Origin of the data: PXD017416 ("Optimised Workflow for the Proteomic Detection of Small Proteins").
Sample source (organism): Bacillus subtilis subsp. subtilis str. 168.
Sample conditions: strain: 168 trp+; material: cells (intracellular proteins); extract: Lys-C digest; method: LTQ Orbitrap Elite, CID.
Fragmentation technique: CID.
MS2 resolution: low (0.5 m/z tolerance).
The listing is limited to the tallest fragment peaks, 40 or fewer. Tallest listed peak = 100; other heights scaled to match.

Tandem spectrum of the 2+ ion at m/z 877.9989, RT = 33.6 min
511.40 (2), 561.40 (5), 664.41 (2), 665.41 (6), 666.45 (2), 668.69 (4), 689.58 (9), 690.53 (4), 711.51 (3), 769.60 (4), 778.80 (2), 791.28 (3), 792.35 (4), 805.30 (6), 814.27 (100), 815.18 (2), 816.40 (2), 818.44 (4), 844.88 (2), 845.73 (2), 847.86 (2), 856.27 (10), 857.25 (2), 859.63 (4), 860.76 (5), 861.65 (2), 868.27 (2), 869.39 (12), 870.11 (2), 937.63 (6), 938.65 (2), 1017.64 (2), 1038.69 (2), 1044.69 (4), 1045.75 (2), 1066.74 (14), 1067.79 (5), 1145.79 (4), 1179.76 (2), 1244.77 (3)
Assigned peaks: [(689.58, "y6"), (818.44, "y7"), (1044.69, "y9"), (1145.79, "y10"), (1244.77, "y11"), (814.27, "y14++"), (511.40, "b5"), (711.51, "b7"), (937.63, "b9"), (1066.74, "b10"), (1179.76, "b11"), (869.39, "precursor-H2O++"), (690.53, "y6 iso1"), (938.65, "b9 iso1"), (1045.75, "y9 iso1"), (1067.79, "b10 iso1")]
Interpretation: AGLIRVTPEELRAMAK
P(correct): 99%
Other possibilities: nothing close
Modified residues: none | Elemental formula: C76H135N23O22S | Theoretical neutral mass: 1753.9873 Da | Error: -2.3 ppm | Share of listed intensity explained: 69% | Cleavages seen: 7 of 15 | Protein match: Protein YukE (yukE, C0SP85) | Protein positions: 2-17 | Measured neutral mass: 1753.983 Da | Order taken from the database: A1-G2, L3-R5, P8-E9, R12-K16